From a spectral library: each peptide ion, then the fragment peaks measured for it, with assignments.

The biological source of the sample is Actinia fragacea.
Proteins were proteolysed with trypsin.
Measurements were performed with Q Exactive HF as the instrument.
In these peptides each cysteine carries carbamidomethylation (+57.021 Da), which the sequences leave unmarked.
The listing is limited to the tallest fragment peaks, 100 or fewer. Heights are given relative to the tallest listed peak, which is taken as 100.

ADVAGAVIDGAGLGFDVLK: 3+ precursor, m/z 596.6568
(116.803, 3); (120.081, 9) "imm(F)"; (129.066, 6) "AG internal"; (129.102, 8) "y1-H2O"; (129.231, 3);
(130.086, 8) "y1-NH3"; (141.065, 7); (142.839, 3); (143.117, 25) "VA-CO internal"; (145.822, 2);
(147.112, 13) "y1"; (151.350, 3); (159.076, 9) "a2"; (159.996, 3); (167.647, 3);
(171.112, 7) "VA internal"; (173.055, 8) "DG internal"; (177.101, 3); (183.112, 6); (185.164, 10) "VI-CO internal";
(186.088, 3) "GAG internal"; (187.070, 18) "b2"; (187.107, 8) "DV-CO internal"; (200.102, 13) "AGA internal"; (201.122, 9) "ID-CO internal";
(213.159, 5) "VI internal"; (215.102, 6) "DV internal"; (228.133, 16) "VAG internal"; (229.118, 8) "ID internal"; (244.091, 6) "DGA internal";
(258.144, 6) "a3"; (260.196, 20) "y2"; (263.102, 3) "FD internal"; (271.175, 11); (286.138, 37) "b3";
(299.170, 16) "VAGA internal"; (301.114, 4) "DGAG internal"; (303.162, 2); (303.773, 5); (305.270, 3);
(311.169, 5); (312.155, 6); (315.129, 6); (317.218, 3); (320.123, 21) "GFD internal";
(328.185, 5) "VID internal"; (329.181, 6) "a4"; (342.166, 3); (343.160, 6) "DVAG internal"; (349.197, 3);
(357.176, 9) "b4"; (359.263, 10) "y3"; (368.155, 11); (368.191, 5); (385.205, 3) "VIDG internal";
(386.166, 4); (386.204, 6) "a5"; (391.195, 6); (396.187, 7) "b5-H2O"; (396.236, 5) "y7^2";
(398.210, 3); (398.238, 8); (412.253, 6); (414.195, 15) "b5"; (419.191, 16) "GFDV internal";
(439.229, 3); (440.212, 8); (453.208, 4); (457.240, 3) "a6"; (467.224, 12) "b6-H2O";
(474.290, 8) "y4"; (485.233, 29) "b6"; (485.268, 3); (486.271, 4); (504.283, 4);
(513.265, 13); (527.279, 5); (532.275, 5); (539.280, 3); (542.251, 3);
(556.305, 6) "a7"; (561.300, 3); (566.289, 7) "b7-H2O"; (584.301, 27) "b7"; (589.295, 4);
(621.356, 13) "y5"; (626.348, 4); (678.379, 100) "y6"; (788.827, 3); (791.462, 11) "y7";
(811.424, 3); (848.484, 56) "y8"; (850.417, 5); (869.432, 6) "b10"; (919.522, 6) "y9";
(923.964, 3); (976.538, 19) "y10"; (1091.569, 28) "y11"; (1186.651, 3) "y12-H2O"; (1204.645, 10) "y12"
Match confidence: almost certain, 99%